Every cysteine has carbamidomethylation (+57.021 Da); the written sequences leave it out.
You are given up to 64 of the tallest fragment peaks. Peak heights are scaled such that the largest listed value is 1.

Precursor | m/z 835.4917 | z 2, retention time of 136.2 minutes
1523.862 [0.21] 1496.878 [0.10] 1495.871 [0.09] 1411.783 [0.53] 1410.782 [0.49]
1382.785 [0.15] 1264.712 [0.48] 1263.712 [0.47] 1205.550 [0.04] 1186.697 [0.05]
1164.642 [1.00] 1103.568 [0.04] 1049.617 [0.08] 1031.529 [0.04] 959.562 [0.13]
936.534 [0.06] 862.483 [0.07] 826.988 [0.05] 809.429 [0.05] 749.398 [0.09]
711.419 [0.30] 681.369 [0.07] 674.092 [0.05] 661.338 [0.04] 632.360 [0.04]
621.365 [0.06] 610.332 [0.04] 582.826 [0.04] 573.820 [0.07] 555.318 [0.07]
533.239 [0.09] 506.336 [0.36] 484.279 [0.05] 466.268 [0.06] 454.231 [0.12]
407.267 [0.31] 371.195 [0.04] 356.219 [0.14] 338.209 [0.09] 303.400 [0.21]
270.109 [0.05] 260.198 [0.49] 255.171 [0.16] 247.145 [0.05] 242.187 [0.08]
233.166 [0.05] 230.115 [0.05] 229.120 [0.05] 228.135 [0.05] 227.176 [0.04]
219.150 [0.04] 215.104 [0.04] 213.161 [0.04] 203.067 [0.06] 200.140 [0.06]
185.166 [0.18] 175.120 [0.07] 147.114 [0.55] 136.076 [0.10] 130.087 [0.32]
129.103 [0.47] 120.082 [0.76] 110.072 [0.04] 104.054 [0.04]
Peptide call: (fo)-LLTQARPQLDVFLK
Estimated probability: 85%
Other candidates: -
Modified residues: formylation on the N-terminus | Molecular formula: C77H128N20O21 | Monoisotopic mass: 1668.9563 Da | Precursor mass error: +7.5 ppm | Share of listed intensity explained: 84% | Bonds covered: 11 of 13 | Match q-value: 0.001 | From protein: ATP synthase subunit g (ATPsynG, Q9VKM3) | Taxon: Drosophila melanogaster | Neutral mass: 1668.969 Da | Residues whose order the peaks leave open: L1-L2, P7-Q8
Matched peaks: immonium F = 120.08, y1-H2O = 129.10, y1-NH3 = 130.09, y1 = 147.11, internal-DV = 215.10, internal-VF-CO = 219.15, a2 = 227.18, internal-LD = 229.12, internal-TQ = 230.12, y2-H2O = 242.19, internal-VF = 247.15, b2 = 255.17, y2 = 260.20, b3-H2O = 338.21, b3 = 356.22, y3 = 407.27, internal-PQLD = 454.23, b4-H2O = 466.27, b4 = 484.28, y4 = 506.34, b5 = 555.32, b10-H2O++ = 573.82, b10++ = 582.83, y5 = 621.37, b11++ = 632.36, b6 = 711.42, b8 = 936.53, y8 = 959.56, b9 = 1049.62, b10 = 1164.64, y10 = 1186.70, b11 = 1263.71, b11 M+1 = 1264.71, a12 = 1382.79, b12 = 1410.78, b12 M+1 = 1411.78, a13 = 1495.87, a13 M+1 = 1496.88, b13 = 1523.86

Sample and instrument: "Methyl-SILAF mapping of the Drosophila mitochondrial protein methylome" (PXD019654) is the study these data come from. The sample was prepared from Drosophila melanogaster. Digested with trypsin. Precursors were fragmented using HCD.